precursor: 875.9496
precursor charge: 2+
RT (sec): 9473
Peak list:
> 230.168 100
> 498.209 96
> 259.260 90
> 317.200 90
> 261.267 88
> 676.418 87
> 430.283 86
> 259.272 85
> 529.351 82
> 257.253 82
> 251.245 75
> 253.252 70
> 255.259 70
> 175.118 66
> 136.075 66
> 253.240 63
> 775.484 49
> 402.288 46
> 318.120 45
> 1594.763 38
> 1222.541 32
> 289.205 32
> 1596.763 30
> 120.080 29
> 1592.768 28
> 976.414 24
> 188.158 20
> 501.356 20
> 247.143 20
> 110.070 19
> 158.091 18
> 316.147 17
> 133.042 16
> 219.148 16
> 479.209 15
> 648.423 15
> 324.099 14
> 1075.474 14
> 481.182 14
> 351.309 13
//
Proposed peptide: [+229.1629]-SLVFVYSLDYC[+57.0215]R
ID confidence: 99%
Calculated monoisotopic mass: 1749.8963 Da | Intensity explained: 59% | Cleavages seen: 7 of 11 | From protein: ADP/ATP translocase (MGAL_10B012675, A0A8B6GV47) | Residues: 125-136 | Organism: Mytilus galloprovincialis | Termini: one end was not made by the enzyme
Labelled peaks: {"120.08": "immonium F", "133.04": "immonium C(cam)", "136.08": "immonium Y", "158.09": "y1-NH3+", "175.12": "y1+", "219.15": "int(VF-CO)", "230.17": "tag ion", "247.14": "int(VF)", "289.21": "a1+", "316.15": "int(SLD)", "317.20": "b1+", "318.12": "y2-NH3+", "324.10": "int(YC[+57.0215])", "402.29": "a2+", "430.28": "b2+", "479.21": "int(YSLD)", "481.18": "y3-NH3+", "498.21": "y3+", "501.36": "a3+", "529.35": "b3+", "648.42": "a4+", "676.42": "b4+", "775.48": "b5+", "976.41": "y7+", "1075.47": "y8+", "1222.54": "y9+"}

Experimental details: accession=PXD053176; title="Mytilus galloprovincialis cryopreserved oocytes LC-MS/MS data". The sample was sourced from Mytilus galloprovincialis. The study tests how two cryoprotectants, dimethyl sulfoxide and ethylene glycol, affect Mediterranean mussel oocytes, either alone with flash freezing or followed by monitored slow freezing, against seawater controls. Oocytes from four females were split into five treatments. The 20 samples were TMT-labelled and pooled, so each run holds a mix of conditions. Sample details: material: oocytes; multiplexed conditions: seawater control, DMSO 1.5 M, ethylene glycol 1.5 M, each cryoprotectant with flash freezing or monitored slow freezing; fraction: 7. Protein digestion was performed with trypsin. Recorded on LTQ Orbitrap Elite.